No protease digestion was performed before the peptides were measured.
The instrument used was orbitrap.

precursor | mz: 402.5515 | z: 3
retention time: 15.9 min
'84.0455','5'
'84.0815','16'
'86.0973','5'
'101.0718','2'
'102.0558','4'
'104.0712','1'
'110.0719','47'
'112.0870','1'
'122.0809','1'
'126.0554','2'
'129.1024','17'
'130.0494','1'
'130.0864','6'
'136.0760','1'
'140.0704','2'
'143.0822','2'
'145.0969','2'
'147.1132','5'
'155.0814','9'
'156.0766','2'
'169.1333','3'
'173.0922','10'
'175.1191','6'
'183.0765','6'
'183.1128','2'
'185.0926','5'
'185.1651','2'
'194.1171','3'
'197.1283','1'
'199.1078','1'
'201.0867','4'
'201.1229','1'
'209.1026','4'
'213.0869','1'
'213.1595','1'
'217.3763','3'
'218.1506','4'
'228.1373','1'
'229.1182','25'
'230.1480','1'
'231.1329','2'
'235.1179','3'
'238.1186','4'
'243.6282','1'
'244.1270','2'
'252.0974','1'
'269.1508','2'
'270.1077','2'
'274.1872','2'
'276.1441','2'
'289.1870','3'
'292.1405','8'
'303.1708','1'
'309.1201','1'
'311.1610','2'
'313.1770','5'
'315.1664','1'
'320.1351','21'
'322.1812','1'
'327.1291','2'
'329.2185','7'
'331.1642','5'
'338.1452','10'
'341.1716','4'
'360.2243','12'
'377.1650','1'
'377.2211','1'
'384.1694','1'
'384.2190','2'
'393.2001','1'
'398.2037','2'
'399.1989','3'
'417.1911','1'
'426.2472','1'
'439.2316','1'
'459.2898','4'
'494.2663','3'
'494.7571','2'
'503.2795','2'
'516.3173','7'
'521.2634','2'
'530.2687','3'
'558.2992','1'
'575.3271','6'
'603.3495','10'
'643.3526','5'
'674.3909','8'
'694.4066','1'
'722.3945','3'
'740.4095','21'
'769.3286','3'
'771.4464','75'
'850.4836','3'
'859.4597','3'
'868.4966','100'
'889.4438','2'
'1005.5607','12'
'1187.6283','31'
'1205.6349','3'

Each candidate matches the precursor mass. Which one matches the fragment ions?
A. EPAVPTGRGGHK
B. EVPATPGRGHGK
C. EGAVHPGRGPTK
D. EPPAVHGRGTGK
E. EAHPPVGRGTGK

Choice E, EAHPPVGRGTGK. The matched b and y ions number 3 for A, 3 for B, 2 for C, 4 for D and 10 for E.

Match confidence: very high, 99%
Peak identities:
- 84.0455: imm E-H2O
- 84.0815: imm K-NH3
- 102.0558: a1
- 110.0719: imm H
- 112.0870: imm R-NH3
- 129.1024: y1-H2O
- 130.0864: y1-NH3
- 147.1132: y1
- 169.1333: internal PV-CO
- 173.0922: a2
- 183.0765: b2-H2O
- 197.1283: internal PV
- 201.0867: b2
- 209.1026: internal AH
- 235.1179: internal HP
- 320.1351: b3-H2O
- 338.1452: b3
- 377.2211: y8-H2O^2+
- 417.1911: b4-H2O
- 426.2472: y9-NH3^2+
- 503.2795: y10^2+
- 521.2634: b11-H2O^2+
- 530.2687: b11^2+
- 558.2992: y6-NH3
- 575.3271: y6
- 674.3909: y7
- 771.4464: y8
- 850.4836: y9-H2O
- 868.4966: y9
- 1005.5607: y10
- 1205.6349: precursor